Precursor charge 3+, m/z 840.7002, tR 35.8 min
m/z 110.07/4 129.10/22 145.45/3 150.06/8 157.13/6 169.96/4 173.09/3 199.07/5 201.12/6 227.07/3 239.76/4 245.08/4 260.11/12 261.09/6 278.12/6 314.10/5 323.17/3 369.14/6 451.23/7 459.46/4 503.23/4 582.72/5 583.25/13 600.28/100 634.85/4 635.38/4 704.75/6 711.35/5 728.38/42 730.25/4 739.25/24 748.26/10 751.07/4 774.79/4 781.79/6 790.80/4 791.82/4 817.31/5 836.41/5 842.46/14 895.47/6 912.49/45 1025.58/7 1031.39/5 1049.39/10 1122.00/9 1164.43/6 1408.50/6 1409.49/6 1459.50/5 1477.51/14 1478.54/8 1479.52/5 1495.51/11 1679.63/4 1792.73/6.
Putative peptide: EDSMEDRGEEDDSLAIKPPQQM (very high, 99%)
Modifications: none | Elemental formula: C101H162N28O43S2 | Calculated mass: 2519.0792 Da | Explained intensity: 73% | Bond coverage: 11 of 21 | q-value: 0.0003 | Specificity: one end was not made by the enzyme
Ions assigned: 150.06 (y(1)); 278.12 (y(2)); 503.23 (y(4)); 600.28 (y(5)); 728.38 (y(6)); 912.49 (y(8)); 1025.58 (y(9)); 245.08 (b(2)); 1049.39 (b(9)); 1408.50 (b(12)); 704.75 (b(12)^2); 1495.51 (b(13)); 748.26 (b(13)^2); 1679.63 (b(15)); 1792.73 (b(16)); 1122.00 (b(20)^2); 260.11 (y(2)-18); 261.09 (y(2)-17); 583.25 (y(5)-17); 711.35 (y(6)-17); 895.47 (y(8)-17); 227.07 (b(2)-18); 314.10 (b(3)-18); 1031.39 (b(9)-18); 1477.51 (b(13)-18); 739.25 (b(13)-18^2); 201.12 (internal SL); 323.17 (internal PPQ); 451.23 (internal PPQQ); 1409.49 (b(12)+i)

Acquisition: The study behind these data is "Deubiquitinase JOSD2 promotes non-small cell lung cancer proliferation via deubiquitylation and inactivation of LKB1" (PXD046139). Source organism: Homo sapiens. Recorded for this sample: material: cell lysate affinity pull-down. Digestion of the proteins employed trypsin. Instrument = Q Exactive Plus; fragmentation = HCD.